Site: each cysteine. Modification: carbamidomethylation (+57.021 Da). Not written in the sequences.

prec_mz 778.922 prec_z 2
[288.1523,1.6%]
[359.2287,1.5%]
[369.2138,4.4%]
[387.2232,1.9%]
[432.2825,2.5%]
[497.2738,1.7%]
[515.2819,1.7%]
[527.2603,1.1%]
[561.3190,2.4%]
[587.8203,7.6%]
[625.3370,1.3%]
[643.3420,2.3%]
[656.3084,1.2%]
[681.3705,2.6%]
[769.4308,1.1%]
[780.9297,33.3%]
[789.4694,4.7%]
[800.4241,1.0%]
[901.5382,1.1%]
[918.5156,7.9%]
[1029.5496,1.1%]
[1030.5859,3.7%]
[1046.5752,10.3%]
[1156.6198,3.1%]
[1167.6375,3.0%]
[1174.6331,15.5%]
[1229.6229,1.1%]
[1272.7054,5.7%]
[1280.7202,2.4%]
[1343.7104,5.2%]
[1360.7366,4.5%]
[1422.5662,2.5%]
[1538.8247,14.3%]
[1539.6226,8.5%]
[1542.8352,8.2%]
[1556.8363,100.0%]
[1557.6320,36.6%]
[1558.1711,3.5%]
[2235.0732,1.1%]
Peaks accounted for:
| m/z | ion |
|---|---|
| 527.2603 | b(4) |
| 643.3420 | y(5)-NH3 |
| 656.3084 | b(5) |
| 901.5382 | y(7) |
| 1030.5859 | y(8) |
| 1167.6375 | y(9) |
| 1280.7202 | y(10) |
| 1556.8363 | precursor |
Candidate: EFLHELKAENIK(+86.04)
ID confidence: outside chance, 30%
Alternatives: EFLHELK(+86.04)AENIK (outside chance, 10%)
Neutral mass: 1555.829 Da

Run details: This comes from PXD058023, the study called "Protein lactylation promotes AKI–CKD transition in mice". The sample analysed here came from Mus musculus. Cleaved with trypsin. MS instrument: timsTOF Pro. These are deconvoluted peaks, so an ion of higher charge, the precursor included, can appear at its 1+ m/z.